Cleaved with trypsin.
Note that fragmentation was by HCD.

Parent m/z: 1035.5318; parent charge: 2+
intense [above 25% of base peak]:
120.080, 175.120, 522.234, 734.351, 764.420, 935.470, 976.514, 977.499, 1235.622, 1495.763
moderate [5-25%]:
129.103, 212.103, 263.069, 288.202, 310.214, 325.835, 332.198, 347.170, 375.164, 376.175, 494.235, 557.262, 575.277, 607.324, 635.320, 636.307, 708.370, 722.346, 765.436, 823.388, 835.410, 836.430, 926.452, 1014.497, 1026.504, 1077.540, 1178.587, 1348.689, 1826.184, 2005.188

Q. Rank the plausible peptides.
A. LSPGGYFIGTTPN(deam)SFELIR - near certain, 99%

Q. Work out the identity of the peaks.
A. Imm-F (120.080) | y(1) (175.120) | int PGG (212.103) | y(2) (288.202) | int PGGY (375.164) | int PGGYF (522.234) | b(6)-H2O (557.262) | b(6) (575.277) | b(7) (722.346) | y(6) (764.420) | y(17)-H2O++ (926.452) | y(17)++ (935.470) | y(8) (976.514) | parent-H2O++ (1026.504) | y(9) (1077.540) | y(10) (1178.587) | y(11) (1235.622) | y(12) (1348.689) | y(13) (1495.763)